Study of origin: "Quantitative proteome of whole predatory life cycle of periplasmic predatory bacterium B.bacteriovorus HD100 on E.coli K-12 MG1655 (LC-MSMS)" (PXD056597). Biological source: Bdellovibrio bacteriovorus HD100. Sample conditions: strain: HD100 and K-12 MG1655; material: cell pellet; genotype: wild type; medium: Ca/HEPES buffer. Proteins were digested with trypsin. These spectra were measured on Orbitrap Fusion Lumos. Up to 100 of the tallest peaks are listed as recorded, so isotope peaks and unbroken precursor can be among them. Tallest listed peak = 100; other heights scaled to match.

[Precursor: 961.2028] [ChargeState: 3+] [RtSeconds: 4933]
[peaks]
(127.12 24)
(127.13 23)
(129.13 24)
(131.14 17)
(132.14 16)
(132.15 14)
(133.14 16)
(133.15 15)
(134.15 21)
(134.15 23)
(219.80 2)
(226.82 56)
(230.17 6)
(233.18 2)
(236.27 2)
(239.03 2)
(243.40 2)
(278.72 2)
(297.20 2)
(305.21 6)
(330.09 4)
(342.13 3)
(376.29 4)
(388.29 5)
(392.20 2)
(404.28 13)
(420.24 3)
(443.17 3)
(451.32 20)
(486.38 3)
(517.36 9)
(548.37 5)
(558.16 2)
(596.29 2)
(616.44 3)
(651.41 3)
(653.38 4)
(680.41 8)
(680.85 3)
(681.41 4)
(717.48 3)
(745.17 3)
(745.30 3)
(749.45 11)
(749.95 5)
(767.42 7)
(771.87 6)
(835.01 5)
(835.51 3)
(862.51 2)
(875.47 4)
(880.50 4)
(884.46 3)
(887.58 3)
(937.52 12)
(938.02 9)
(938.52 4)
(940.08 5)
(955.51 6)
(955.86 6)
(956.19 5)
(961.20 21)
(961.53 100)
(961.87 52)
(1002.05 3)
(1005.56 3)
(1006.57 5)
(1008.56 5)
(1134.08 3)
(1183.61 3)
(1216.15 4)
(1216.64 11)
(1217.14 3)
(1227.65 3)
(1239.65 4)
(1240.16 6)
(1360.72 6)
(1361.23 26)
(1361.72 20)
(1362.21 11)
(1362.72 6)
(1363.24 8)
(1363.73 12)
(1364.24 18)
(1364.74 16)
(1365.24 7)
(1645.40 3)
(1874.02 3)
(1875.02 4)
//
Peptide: (+304.21)-VIVTGLIRPEDFNDAGINSDK(+304.21)
How sure: 0.99
Modifications: a TMTpro tag on the N-terminus and a TMTpro tag on K21
Formula: C115[13C]14H211N29[15N]4O40
Calculated monoisotopic mass: 2880.5842 Da
Mass error: +0.8 ppm
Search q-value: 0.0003
Protein match: Flagellar L-ring protein (flgH, Q6MQD8)
Residues: 212-232
Organism: Bdellovibrio bacteriovorus
Precursor neutral mass: 2880.587 Da
Order not shown by the fragments: G5-L6, I7-D11, F12-D14, S19-D20
Fragment matches:
127.12 → tag reporter
127.13 → tag reporter
129.13 → tag reporter
131.14 → tag reporter
132.14 → tag reporter
132.15 → tag reporter
133.14 → tag reporter
133.15 → tag reporter
134.15 → tag reporter
134.15 → tag reporter
305.21 → cleaved tag
342.13 → internal PED
376.29 → a1
404.28 → b1
451.32 → y1
517.36 → b2
616.44 → b3
653.38 → y3
717.48 → b4
749.45 → b11^2+
749.95 → b11^2+ iso1
767.42 → y4
880.50 → y5
887.58 → b6
937.52 → y6
938.52 → y6 iso1
955.51 → p-17^3+
961.20 → p^3+
1008.56 → y7
1216.15 → b20^2+
1216.64 → b20^2+ iso1
1217.14 → b20^2+ iso2
1239.65 → y20^2+
1240.16 → y20^2+ iso1
1874.02 → b14
1875.02 → b14 iso1